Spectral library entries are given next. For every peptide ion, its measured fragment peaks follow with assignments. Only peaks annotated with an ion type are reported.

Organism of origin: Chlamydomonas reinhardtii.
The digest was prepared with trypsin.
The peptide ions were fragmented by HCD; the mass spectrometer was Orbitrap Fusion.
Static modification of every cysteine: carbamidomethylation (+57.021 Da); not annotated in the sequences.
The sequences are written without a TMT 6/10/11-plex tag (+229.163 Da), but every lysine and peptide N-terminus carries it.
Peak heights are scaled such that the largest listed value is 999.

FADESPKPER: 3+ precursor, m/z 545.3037
- ion at 112.087, 26 <imm(R-NH3)>
- ion at 175.119, 297 <y1>
- ion at 199.108, 25 <internal-PE-CO>
- ion at 227.103, 50 <internal-PE>
- ion at 230.171, 248 <cleaved tag>
- ion at 349.245, 42 <a1>
- ion at 377.240, 78 <b1>
- ion at 384.188, 196 <y3-NH3>
- ion at 401.214, 101 <y3>
- ion at 428.267, 118 <y5 2+>
- ion at 448.277, 60 <b2>
- ion at 455.318, 55 <internal-PK>
- ion at 471.783, 431 <y6 2+>
- ion at 527.300, 92 <y7-H2O 2+>
- ion at 535.303, 98 <a3>
- ion at 536.305, 999 <y7 2+>
- ion at 539.298, 71 <precursor-H2O 3+>
- ion at 563.304, 842 <b3>
- ion at 593.822, 47 <y8 2+>
- ion at 608.344, 29 <b7-H2O 2+>
- ion at 617.349, 508 <b7 2+>
- ion at 629.338, 136 <y9 2+>
- ion at 671.398, 31 <internal-ESPK>
- ion at 692.347, 305 <b4>
- ion at 730.396, 397 <b9 2+>
- ion at 751.380, 25 <a5>
- ion at 779.382, 111 <b5>
- ion at 838.504, 49 <y5-NH3>
- ion at 855.534, 45 <y5>
How sure: 99%

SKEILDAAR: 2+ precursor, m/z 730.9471
- ion at 175.119, 420 <y1>
- ion at 230.171, 320 <cleaved tag>
- ion at 317.194, 955 <y3>
- ion at 432.221, 53 <y4>
- ion at 572.853, 272 <b6 2+>
- ion at 608.375, 111 <b7 2+>
- ion at 643.890, 155 <b8 2+>
- ion at 658.392, 142 <y6>
- ion at 721.942, 344 <precursor-H2O 2+>
- ion at 722.436, 886 <precursor-NH3 2+>
- ion at 803.506, 155 <b3>
- ion at 916.601, 66 <b4>
- ion at 1029.683, 79 <b5>
- ion at 1144.699, 999 <b6>
- ion at 1215.733, 116 <b7>
- ion at 1286.760, 253 <b8>
How sure: 85%
Alternative assignments: KSEILDAAR (10%)

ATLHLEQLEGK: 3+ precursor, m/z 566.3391
- ion at 110.071, 432 <imm(H)>
- ion at 230.170, 163 <cleaved tag>
- ion at 242.150, 88 <internal-QL>
- ion at 243.132, 63 <internal-LE>
- ion at 258.108, 51 <internal-EQ>
- ion at 326.703, 999 <b4 2+>
- ion at 371.195, 67 <internal-LEQ>
- ion at 376.276, 486 <y1>
- ion at 383.245, 342 <b5 2+>
- ion at 393.240, 56 <y5-H2O 2+>
- ion at 402.255, 94 <b2>
- ion at 433.297, 758 <y2>
- ion at 447.766, 690 <b6 2+>
- ion at 487.345, 65 <a3>
- ion at 497.327, 44 <b3-H2O>
- ion at 511.796, 757 <b7 2+>
- ion at 515.340, 797 <b3>
- ion at 544.330, 99 <y3-H2O>
- ion at 560.331, 84 <precursor-H2O 3+>
- ion at 560.665, 249 <precursor-NH3 3+>
- ion at 562.341, 935 <y3>
- ion at 568.340, 119 <b8 2+>
- ion at 632.859, 50 <b9 2+>
- ion at 633.361, 70 <b9 2+ iso1>
- ion at 652.400, 601 <b4>
- ion at 675.429, 685 <y4>
- ion at 765.485, 131 <b5>
- ion at 785.470, 66 <y5-H2O>
- ion at 786.457, 190 <y5-NH3>
- ion at 803.485, 380 <y5>
- ion at 894.527, 154 <b6>
- ion at 914.509, 73 <y6-H2O>
- ion at 932.526, 396 <y6>
How sure: 99%

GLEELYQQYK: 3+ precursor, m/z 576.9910
- ion at 136.076, 978 <imm(Y)>
- ion at 230.170, 136 <cleaved tag>
- ion at 292.129, 89 <internal-YQ>
- ion at 376.276, 820 <y1>
- ion at 400.276, 41 <b2>
- ion at 529.318, 119 <b3>
- ion at 539.340, 567 <y2>
- ion at 630.366, 86 <a4>
- ion at 649.387, 32 <y3-H2O>
- ion at 650.373, 133 <y3-NH3>
- ion at 658.362, 862 <b4>
- ion at 667.399, 433 <y3>
- ion at 743.453, 142 <a5>
- ion at 771.447, 999 <b5>
- ion at 778.431, 235 <y4-NH3>
- ion at 795.458, 172 <y4>
- ion at 906.512, 63 <a6>
- ion at 934.511, 315 <b6>
- ion at 958.527, 38 <y5>
- ion at 1062.563, 69 <b7>
How sure: 99%